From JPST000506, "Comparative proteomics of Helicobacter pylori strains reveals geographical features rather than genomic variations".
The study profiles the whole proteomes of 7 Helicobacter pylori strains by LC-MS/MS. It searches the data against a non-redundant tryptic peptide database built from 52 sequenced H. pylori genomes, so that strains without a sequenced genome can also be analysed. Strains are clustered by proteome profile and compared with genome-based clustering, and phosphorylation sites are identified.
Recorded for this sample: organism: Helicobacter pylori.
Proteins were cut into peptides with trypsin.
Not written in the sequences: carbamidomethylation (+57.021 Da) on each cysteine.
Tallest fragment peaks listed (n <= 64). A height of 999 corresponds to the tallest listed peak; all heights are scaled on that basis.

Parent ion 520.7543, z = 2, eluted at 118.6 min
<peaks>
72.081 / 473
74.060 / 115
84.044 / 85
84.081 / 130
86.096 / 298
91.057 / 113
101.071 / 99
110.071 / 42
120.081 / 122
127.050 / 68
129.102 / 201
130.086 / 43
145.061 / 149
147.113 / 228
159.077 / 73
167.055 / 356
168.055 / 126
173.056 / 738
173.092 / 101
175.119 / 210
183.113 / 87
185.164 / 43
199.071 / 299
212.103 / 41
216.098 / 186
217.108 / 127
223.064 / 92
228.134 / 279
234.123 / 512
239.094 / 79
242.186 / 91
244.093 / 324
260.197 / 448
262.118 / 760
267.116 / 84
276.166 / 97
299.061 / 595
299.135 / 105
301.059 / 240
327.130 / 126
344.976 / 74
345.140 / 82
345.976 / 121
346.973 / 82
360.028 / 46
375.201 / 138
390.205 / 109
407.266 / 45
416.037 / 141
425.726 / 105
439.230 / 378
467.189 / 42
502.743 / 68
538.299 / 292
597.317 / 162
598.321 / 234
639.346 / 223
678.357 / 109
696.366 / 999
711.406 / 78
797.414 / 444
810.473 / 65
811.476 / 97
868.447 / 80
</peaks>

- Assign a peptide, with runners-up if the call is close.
  1. N(+0.98)GATGTVYTR - high, 98%

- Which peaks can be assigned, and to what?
  immonium V (72.081), immonium T (74.060), a2 (145.061), internal TG (159.077), b2 (173.056), internal AT (173.092), y1 (175.119), a3 (216.098), b3 (244.093), y2 (276.166), b4-H2O (327.130), b4 (345.140), y7-H2O^2+ (390.205), y8-H2O^2+ (425.726), y3 (439.230), y4 (538.299), y5 (639.346), y6-H2O (678.357), y6 (696.366), y7 (797.414), y8 (868.447)

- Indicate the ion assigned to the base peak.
  The peak at m/z 696.366 comes from y6, that is, the last 6 residues (GTVYTR), charge 1+.

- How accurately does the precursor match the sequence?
  The calculated m/z comes out at 520.7540, for an error of +0.6 ppm.

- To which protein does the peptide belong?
  Replicative DNA helicase DnaB (dnaB, O25916, Helicobacter pylori), residues 447 to 456.

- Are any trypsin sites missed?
  No missed cleavages.